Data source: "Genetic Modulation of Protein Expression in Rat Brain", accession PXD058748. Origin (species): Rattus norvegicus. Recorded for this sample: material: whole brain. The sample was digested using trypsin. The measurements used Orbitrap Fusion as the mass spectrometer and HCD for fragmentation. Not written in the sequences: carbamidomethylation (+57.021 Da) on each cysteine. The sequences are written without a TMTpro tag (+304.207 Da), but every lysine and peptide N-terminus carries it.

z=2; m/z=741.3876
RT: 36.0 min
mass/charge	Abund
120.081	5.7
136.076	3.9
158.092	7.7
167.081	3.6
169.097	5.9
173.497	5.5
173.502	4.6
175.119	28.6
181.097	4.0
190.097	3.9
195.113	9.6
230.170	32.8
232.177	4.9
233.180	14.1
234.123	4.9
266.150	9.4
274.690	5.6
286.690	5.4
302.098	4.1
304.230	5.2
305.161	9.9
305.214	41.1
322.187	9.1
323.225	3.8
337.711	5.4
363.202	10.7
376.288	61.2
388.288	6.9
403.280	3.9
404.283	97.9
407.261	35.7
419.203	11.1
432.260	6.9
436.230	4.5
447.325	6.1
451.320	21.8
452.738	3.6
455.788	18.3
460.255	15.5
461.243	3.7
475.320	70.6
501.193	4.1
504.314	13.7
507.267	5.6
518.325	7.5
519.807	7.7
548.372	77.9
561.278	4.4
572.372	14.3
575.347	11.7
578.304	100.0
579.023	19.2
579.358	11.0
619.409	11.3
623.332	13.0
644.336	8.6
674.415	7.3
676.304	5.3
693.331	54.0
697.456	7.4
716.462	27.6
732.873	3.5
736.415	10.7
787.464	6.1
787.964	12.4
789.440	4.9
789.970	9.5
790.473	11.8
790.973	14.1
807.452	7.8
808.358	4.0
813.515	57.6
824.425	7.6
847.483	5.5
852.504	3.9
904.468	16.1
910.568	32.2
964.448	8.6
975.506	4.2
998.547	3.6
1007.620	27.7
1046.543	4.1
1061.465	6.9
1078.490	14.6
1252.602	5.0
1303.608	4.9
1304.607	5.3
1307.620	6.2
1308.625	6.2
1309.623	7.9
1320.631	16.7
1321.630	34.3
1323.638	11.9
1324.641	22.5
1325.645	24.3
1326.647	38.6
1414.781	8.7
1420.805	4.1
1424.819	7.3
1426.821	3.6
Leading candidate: VNGVDDAANFR - 99%
Mass error: +0.8 ppm; Matched intensity: 36%; Bond coverage: 10 of 10; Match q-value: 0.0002; Protein match: Unconventional myosin-Ib (Myo1b, Q05096); Taxon: Rattus norvegicus
Ions assigned:
| m/z | ion |
|---|---|
| 175.119 | y1 |
| 322.187 | y2 |
| 436.230 | y3 |
| 507.267 | y4 |
| 578.304 | y5 |
| 693.331 | y6 |
| 808.358 | y7 |
| 964.448 | y9 |
| 1078.490 | y10 |
| 404.283 | b1 |
| 518.325 | b2 |
| 575.347 | b3 |
| 674.415 | b4 |
| 789.440 | b5 |
| 904.468 | b6 |
| 975.506 | b7 |
| 1046.543 | b8 |
| 158.092 | y1-NH3 |
| 305.161 | y2-NH3 |
| 419.203 | y3-NH3 |
| 561.278 | y5-NH3 |
| 676.304 | y6-NH3 |
| 1061.465 | y10-NH3 |
| 376.288 | a1 |
| 732.873 | p-NH3 2+ |
| 302.098 | int(DDA) |
| 120.081 | F immonium |
| 305.214 | tag ion |